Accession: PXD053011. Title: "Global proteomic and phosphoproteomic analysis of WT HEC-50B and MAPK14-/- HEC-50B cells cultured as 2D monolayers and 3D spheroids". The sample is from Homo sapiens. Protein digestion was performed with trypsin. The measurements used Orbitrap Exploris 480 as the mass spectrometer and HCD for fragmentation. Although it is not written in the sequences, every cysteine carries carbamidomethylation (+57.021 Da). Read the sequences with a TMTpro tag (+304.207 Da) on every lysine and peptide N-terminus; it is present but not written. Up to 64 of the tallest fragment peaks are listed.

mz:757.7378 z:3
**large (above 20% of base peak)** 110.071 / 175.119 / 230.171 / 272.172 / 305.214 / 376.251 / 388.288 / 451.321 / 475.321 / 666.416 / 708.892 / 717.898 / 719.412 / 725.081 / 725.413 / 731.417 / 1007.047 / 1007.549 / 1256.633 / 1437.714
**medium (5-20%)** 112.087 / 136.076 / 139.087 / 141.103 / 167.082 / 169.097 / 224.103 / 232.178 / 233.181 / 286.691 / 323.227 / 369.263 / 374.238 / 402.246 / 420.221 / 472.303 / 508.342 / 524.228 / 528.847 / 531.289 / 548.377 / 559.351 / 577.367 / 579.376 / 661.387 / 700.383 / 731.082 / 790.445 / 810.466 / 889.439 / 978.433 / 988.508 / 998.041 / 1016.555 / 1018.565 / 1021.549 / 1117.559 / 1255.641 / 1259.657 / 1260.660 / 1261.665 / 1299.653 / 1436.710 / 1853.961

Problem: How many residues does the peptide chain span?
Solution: Its length is 13 residues.

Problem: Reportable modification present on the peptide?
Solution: Yes, the following: phosphorylation on S3.

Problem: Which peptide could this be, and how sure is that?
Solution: {"KHS(+79.97)LEVTQEEVQR": "99%"}

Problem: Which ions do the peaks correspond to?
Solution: 725.413 is precursor-H3PO4+++ 13C; 725.081 is precursor-H3PO4+++; 305.214 is whole tag; 110.071 is imm H; 175.119 is y1; 1437.714 is y12-H3PO4 13C; 472.303 is b3-H3PO4++; 988.508 is y8; 1299.653 is y11-H3PO4; 1436.710 is y12-H3PO4; 369.263 is b1++; 1117.559 is y9; 889.439 is y7; 112.087 is imm R-NH3; 528.847 is b4-H3PO4++; 531.289 is y4; 402.246 is y3

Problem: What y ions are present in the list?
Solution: y1, y3, y4, y7, y8 and y9.

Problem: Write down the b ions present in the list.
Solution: b1.